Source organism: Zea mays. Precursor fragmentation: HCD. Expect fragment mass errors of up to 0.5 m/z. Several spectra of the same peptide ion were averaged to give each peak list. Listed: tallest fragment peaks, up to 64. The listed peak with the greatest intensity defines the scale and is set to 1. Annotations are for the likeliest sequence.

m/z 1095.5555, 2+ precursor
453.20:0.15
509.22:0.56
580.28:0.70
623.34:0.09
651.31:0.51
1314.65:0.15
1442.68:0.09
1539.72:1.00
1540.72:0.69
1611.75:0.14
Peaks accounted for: {"1314.65": "y14", "1442.68": "y16", "1539.72": "y17", "509.22": "b6", "580.28": "b7", "651.31": "b8", "623.34": "a8", "1540.72": "y17 M+1"}
Assignment: APAAVVAAPGAGGGAAAEEEAPVEK
Confidence in the match: 0.60
Other contenders: something else, probability 0.40